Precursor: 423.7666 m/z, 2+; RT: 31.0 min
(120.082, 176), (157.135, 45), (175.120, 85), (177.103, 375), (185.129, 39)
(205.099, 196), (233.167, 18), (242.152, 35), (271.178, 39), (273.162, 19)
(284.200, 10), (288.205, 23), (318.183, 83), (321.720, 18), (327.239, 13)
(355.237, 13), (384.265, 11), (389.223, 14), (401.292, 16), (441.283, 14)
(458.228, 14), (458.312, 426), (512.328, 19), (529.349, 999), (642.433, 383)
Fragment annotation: 529.35 (y5) | 458.31 (y4) | 642.43 (y6) | 177.10 (a2) | 205.10 (b2) | 120.08 (imm. F) | 175.12 (y1) | 318.18 (b3) | 157.14 (int(IA-CO)) | 185.13 (int(IA)) | 271.18 (y2-NH3) | 242.15 (int(IAG)) | 288.21 (y2) | 512.33 (y5-NH3) | 321.72 (y6²⁺) | 401.29 (y3) | 441.28 (y4-NH3) | 389.22 (b4) | 355.24 (int(IAGL)) | 384.27 (y3-NH3) | 284.20 (int(GLL))
Suggested sequence: GFIAGLLR
Chance of being right: 99%
Other candidates: none
Elemental formula: C40H67N11O9
Mass error: +7.5 ppm
Intensity explained: 98%
Bonds covered: 6 of 7
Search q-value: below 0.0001
Observed mass: 845.519 Da

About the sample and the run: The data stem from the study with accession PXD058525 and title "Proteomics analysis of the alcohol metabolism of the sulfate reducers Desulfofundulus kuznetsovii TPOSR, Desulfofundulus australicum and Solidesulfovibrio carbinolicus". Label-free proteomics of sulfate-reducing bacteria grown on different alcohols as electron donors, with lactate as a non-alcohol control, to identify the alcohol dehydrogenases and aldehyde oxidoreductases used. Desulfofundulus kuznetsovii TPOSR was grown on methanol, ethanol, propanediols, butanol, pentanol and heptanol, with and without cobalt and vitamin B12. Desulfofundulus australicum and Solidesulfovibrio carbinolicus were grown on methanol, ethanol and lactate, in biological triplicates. Sample conditions: material: cells; genotype: wild type; treatment: electron donor: ethanol; dose: 20 mM; medium: sulfate basal medium with cobalt and vitamin B12; time: mid-exponential phase. For digestion, trypsin was used. Instrument: Orbitrap Exploris 480 (fragmentation by HCD).